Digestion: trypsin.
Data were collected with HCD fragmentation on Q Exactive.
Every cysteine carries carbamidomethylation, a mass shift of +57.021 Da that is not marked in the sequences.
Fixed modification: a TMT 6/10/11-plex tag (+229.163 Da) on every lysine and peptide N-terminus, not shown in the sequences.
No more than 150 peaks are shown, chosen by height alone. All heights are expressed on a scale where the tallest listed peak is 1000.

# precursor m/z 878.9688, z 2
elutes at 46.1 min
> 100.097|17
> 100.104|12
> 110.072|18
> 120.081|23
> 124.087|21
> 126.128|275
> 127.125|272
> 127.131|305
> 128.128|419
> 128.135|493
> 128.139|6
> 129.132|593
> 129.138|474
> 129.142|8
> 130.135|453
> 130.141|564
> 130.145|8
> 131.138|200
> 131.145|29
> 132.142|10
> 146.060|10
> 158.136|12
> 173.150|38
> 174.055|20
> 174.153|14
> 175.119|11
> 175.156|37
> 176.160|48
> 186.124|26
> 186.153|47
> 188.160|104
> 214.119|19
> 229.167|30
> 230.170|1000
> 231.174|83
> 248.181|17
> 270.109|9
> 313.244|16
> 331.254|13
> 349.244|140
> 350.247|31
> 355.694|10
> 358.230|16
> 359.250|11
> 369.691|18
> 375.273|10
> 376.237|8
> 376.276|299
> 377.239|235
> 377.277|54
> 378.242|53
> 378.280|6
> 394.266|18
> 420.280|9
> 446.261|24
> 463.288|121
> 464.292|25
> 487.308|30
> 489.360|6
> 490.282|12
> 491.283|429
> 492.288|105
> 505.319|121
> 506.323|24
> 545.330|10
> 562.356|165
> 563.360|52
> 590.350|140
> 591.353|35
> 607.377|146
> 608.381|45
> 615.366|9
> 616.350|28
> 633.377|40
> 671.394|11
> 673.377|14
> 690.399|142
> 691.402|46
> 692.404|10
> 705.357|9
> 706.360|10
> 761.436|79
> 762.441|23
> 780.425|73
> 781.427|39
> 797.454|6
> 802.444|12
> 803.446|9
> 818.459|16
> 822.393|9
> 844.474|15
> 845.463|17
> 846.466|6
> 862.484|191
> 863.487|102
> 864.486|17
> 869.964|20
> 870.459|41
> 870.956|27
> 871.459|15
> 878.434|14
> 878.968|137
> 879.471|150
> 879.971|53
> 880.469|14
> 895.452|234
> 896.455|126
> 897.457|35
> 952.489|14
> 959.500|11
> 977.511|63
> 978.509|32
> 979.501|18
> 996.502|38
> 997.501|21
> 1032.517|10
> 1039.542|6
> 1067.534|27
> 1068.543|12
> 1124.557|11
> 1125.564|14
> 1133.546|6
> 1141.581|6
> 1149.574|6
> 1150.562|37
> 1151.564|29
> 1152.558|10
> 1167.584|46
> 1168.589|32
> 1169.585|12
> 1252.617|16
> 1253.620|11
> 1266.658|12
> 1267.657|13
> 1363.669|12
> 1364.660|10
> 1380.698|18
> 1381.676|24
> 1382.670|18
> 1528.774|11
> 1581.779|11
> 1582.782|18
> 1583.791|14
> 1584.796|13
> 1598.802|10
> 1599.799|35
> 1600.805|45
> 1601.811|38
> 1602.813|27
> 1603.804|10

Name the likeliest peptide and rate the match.
FNVW[Trp->Kynurenin]DTAGQEK
Probability correct: 90%

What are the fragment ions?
[(230.170, "tag ion"), (129.132, "reporter ion"), (130.141, "reporter ion"), (128.135, "reporter ion"), (129.138, "reporter ion"), (130.135, "reporter ion"), (491.283, "b2"), (128.128, "reporter ion"), (127.131, "reporter ion"), (376.276, "y1"), (126.128, "reporter ion"), (127.125, "reporter ion"), (377.239, "b1"), (895.452, "b5"), (131.138, "reporter ion"), (862.484, "y6"), (562.356, "a3"), (879.471, "prec^2+ iso1"), (690.399, "y4"), (590.350, "b3"), (349.244, "a1"), (878.968, "prec^2+"), (896.455, "b5 iso1"), (463.288, "a2"), (505.319, "y2"), (492.288, "b2 iso1"), (863.487, "y6 iso1"), (231.174, "tag ion iso1"), (761.436, "y5"), (780.425, "b4"), (977.511, "y7"), (377.277, "y1 iso1"), (378.242, "b1 iso1"), (879.971, "prec^2+ iso2"), (563.360, "a3 iso1"), (691.402, "y4 iso1"), (1167.584, "y8"), (870.459, "prec-NH3^2+"), (633.377, "y3"), (781.427, "b4 iso1"), (996.502, "b6"), (1150.562, "y8-NH3"), (591.353, "b3 iso1"), (897.457, "b5 iso2"), (1168.589, "y8 iso1"), (978.509, "y7 iso1"), (350.247, "a1 iso1"), (487.308, "y2-H2O"), (131.145, "reporter ion"), (1151.564, "y8-NH3 iso1"), (616.350, "y3-NH3"), (870.956, "prec-NH3^2+ iso1"), (1067.534, "b7"), (186.124, "internal NV-CO"), (464.292, "a2 iso1"), (506.323, "y2 iso1"), (120.081, "immonium F"), (762.441, "y5 iso1"), (997.501, "b6 iso1"), (869.964, "prec-H2O^2+"), (214.119, "internal NV"), (1380.698, "y10"), (845.463, "y6-NH3"), (864.486, "y6 iso2"), (1252.617, "b9"), (871.459, "prec-NH3^2+ iso2"), (844.474, "y6-H2O"), (1125.564, "b8 iso1"), (673.377, "y4-NH3"), (880.469, "prec^2+ iso3"), (1267.657, "y9 iso1"), (1266.658, "y9"), (1068.543, "b7 iso1"), (1169.585, "y8 iso2"), (959.500, "y7-H2O"), (359.250, "y1-NH3"), (1124.557, "b8"), (1253.620, "b9 iso1"), (132.142, "reporter ion iso1"), (692.404, "y4 iso2"), (1152.558, "y8-NH3 iso2"), (615.366, "y3-H2O"), (130.145, "reporter ion"), (129.142, "reporter ion"), (846.466, "y6-NH3 iso1"), (1149.574, "y8-H2O"), (128.139, "reporter ion"), (1039.542, "a7"), (378.280, "y1 iso2")]